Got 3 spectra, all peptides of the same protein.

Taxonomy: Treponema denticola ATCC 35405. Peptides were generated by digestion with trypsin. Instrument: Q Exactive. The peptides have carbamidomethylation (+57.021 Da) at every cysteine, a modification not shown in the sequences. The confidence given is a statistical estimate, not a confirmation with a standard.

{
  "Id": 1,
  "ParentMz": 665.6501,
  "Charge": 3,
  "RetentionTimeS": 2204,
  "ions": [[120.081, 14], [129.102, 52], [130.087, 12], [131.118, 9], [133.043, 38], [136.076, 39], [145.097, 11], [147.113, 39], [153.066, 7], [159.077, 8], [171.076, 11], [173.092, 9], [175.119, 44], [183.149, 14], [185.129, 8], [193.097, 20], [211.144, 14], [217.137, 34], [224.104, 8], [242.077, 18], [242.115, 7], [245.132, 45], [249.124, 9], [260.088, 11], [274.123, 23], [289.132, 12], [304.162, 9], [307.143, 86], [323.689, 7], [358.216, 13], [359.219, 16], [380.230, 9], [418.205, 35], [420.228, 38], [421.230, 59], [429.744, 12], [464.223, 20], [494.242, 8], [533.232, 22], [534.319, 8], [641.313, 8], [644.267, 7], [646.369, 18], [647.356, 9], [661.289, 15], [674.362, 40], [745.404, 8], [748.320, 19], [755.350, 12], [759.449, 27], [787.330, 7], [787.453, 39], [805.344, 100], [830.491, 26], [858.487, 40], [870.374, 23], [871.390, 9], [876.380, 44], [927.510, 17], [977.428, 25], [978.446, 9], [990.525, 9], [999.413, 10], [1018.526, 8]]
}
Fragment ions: 175.119: y1; 304.162: y2; 418.205: y3; 533.232: y4; 661.289: y5; 748.320: y6; 805.344: y7; 876.380: y8; 977.428: y9; 464.223: b4; 674.362: b6; 787.453: b7; 858.487: b8; 429.744: b8++; 1018.526: b9; 644.267: y5-NH3; 787.330: y7-H2O; 224.104: b4-NH3++; 421.230: b8-NH3++; 193.097: a2; 646.369: a6; 759.449: a7; 830.491: a8; 990.525: a9; 145.097: int(TA-CO); 173.092: int(TA); 183.149: int(PI-CO); 185.129: int(IA); 211.144: int(PI); 133.043: imm(C(cam)); 136.076: imm(Y)
Putative IDs:
1. GYSRPIIACTAGSQDNER (confidence 99%)

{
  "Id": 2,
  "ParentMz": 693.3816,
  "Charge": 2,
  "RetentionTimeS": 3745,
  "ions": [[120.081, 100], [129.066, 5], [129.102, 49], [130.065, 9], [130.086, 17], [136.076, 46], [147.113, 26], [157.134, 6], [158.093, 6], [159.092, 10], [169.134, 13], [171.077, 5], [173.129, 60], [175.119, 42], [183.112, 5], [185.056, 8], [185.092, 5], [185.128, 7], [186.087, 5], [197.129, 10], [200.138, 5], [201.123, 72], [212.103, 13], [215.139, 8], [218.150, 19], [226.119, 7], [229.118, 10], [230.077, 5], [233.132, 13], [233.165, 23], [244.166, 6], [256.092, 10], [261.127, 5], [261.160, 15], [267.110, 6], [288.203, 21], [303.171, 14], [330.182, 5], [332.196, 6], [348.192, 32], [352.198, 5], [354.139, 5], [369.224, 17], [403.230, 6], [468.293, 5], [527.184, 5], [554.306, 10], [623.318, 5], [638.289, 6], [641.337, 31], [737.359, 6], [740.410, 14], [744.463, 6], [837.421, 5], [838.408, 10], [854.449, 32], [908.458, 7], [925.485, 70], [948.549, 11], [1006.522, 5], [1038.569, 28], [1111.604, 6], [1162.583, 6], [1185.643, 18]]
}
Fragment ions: 175.119: y1; 288.203: y2; 554.306: y4; 641.337: y5; 740.410: y6; 854.449: y7; 925.485: y8; 1038.569: y9; 1185.643: y10; 201.123: b2; 348.192: b3; 158.093: y1-NH3; 837.421: y7-NH3; 908.458: y8-NH3; 183.112: b2-H2O; 330.182: b3-H2O; 173.129: a2; 157.134: int(LA-CO); 185.128: int(LA); 186.087: int(AN); 233.165: int(LF-CO); 261.160: int(LF); 267.110: int(HE); 332.196: int(FLA); 354.139: int(SHE); 120.081: imm(F)
Putative IDs:
1. SLFLANVSHEIR (confidence 99%)

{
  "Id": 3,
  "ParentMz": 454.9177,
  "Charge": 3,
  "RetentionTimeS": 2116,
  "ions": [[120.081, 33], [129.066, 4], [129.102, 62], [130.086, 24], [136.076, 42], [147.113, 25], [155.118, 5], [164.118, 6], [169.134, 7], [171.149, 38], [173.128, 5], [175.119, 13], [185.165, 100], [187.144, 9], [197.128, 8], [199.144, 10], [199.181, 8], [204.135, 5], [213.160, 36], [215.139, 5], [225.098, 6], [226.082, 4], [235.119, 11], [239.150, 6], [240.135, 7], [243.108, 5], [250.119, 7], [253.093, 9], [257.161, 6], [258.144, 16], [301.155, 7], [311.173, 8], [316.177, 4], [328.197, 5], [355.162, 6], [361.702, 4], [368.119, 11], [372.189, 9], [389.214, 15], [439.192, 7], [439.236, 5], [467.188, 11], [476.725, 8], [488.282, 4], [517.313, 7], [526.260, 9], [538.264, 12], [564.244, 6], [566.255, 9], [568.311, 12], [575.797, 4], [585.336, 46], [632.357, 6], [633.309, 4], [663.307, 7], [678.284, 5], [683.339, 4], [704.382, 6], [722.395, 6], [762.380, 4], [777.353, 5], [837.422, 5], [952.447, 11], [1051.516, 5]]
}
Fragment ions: 147.113: y1; 389.214: y3; 488.282: y4; 585.336: y5; 722.395: y6; 361.702: y6++; 837.422: y7; 952.447: y8; 476.725: y8++; 1051.516: y9; 526.260: y9++; 575.797: y10++; 213.160: b2; 129.102: y1-H2O; 130.086: y1-NH3; 257.161: y2-H2O; 258.144: y2-NH3; 372.189: y3-NH3; 568.311: y5-NH3; 185.165: a2; 169.134: int(PV-CO); 171.149: int(VV-CO); 197.128: int(PV); 199.144: int(VV); 225.098: int(DH-CO); 235.119: int(HP); 243.108: int(NQ); 253.093: int(DH); 311.173: int(PVN); 368.119: int(DDH); 467.188: int(VDDH)
Putative IDs:
1. VLVVDDHPVNQK (confidence 99%)

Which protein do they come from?
histidine kinase (TDE_2502, Q73JV9).

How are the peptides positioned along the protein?
SLFLANVSHEIR (145-156), VLVVDDHPVNQK (561-572), GYSRPIIACTAGSQDNER (628-645).

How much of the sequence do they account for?
Out of 676 residues, 42; that is 6%.